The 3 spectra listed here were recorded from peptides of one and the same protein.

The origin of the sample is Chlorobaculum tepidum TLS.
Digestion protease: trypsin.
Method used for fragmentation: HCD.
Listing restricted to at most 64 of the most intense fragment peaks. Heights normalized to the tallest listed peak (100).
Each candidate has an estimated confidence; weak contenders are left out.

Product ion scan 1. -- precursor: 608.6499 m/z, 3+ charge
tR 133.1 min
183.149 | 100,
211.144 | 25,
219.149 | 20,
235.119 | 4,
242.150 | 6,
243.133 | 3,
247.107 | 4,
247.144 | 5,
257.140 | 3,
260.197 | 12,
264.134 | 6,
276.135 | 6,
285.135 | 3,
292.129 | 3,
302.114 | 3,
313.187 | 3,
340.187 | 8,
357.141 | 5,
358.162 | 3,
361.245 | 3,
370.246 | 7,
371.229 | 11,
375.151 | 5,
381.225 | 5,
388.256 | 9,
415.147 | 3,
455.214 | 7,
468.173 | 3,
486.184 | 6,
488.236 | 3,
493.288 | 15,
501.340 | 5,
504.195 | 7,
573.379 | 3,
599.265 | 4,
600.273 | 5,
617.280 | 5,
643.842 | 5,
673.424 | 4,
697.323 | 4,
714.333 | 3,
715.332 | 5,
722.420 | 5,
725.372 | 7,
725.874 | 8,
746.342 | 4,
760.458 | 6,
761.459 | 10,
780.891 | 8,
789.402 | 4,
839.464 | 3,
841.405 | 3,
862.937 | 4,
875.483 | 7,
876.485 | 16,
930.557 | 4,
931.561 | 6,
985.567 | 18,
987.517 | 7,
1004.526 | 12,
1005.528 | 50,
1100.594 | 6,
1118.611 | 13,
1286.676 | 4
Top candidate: VFQYWDPERIETIK
Match probability: 99%
Ion assignments: y2 at 260.197; y3 at 361.245; y8 at 985.567; y8++ at 493.288; y9 at 1100.594; y10 at 1286.676; y10++ at 643.842; y11++ at 725.372; y12++ at 789.402; y13++ at 862.937; b2 at 247.144; y12-NH3++ at 780.891; a2 at 219.149; y11++ isotope at 725.874

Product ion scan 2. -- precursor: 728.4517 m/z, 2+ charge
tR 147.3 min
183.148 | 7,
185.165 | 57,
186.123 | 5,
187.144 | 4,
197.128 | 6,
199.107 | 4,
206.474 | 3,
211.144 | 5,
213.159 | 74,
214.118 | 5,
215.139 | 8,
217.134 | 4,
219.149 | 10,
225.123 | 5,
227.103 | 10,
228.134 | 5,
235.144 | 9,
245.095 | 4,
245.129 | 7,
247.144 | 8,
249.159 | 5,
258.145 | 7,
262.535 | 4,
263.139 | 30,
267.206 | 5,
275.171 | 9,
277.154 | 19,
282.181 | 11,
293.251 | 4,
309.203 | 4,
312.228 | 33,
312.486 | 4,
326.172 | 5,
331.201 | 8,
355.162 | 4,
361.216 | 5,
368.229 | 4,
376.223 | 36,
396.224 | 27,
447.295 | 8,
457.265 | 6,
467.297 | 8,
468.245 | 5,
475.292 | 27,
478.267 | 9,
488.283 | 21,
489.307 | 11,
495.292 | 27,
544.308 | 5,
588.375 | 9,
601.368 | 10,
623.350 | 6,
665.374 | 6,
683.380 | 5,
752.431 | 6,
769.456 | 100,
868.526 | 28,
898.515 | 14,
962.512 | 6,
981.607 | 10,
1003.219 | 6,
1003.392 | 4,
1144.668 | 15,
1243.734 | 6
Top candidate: VIVYLVPAINVQK
Match probability: 99%
Ion assignments: y2 at 275.171; y4 at 488.283; y5 at 601.368; y7 at 769.456; y8 at 868.526; y9 at 981.607; y10 at 1144.668; y11 at 1243.734; b2 at 213.159; b3 at 312.228; b4 at 475.292; b5 at 588.375; y2-NH3 at 258.145; y7-NH3 at 752.431; a2 at 185.165; a4 at 447.295; int NV-CO at 186.123; int VP at 197.128; int NV at 214.118; int IN at 228.134; int VY-CO at 235.144; int YL-CO at 249.159; int VY at 263.139; int YL at 277.154; int PAI at 282.181; int IVY at 376.223; int PAIN at 396.224; int IVYL at 489.307; int PAINV at 495.292; int PAINVQ at 623.350

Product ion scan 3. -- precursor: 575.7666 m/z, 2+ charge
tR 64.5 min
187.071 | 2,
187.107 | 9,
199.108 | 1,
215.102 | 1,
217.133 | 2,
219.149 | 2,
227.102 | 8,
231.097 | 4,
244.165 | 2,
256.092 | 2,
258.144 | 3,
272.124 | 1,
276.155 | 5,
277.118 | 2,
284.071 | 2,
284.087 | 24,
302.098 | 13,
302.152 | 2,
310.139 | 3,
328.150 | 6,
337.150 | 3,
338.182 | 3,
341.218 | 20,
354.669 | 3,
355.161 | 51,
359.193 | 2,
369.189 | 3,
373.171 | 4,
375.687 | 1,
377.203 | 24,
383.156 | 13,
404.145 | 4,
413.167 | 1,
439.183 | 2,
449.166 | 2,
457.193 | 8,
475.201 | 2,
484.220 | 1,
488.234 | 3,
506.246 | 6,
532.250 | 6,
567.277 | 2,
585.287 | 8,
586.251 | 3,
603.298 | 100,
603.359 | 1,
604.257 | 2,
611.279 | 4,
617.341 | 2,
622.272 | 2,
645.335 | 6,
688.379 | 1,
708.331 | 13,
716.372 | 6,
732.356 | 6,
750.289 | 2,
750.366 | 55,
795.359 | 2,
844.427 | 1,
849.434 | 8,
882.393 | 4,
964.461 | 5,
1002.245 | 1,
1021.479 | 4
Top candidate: EGDVFPETEK
Match probability: 99%
Ion assignments: y2 at 276.155; y3 at 377.203; y4 at 506.246; y5 at 603.298; y5++ at 302.152; y6 at 750.366; y6++ at 375.687; y7 at 849.434; y8 at 964.461; y9 at 1021.479; b2 at 187.071; b3 at 302.098; y2-H2O at 258.144; y3-H2O at 359.193; y4-H2O at 488.234; y5-H2O at 585.287; y6-H2O at 732.356; b3-H2O at 284.087; b4-H2O at 383.156; int DV-CO at 187.107; int PE-CO at 199.108; int DV at 215.102; int PE at 227.102; int ET at 231.097; int GDV at 272.124; int PET-H2O at 310.139; int PET at 328.150; int PETE at 457.193

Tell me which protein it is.
ABC transporter, periplasmic substrate-binding protein (CT0670, Q8KEL8).

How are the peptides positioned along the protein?
EGDVFPETEK (93-102), VIVYLVPAINVQK (103-115), VFQYWDPERIETIK (195-208).

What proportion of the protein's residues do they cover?
The peptides include 37 of the 285 residues of the protein (13%).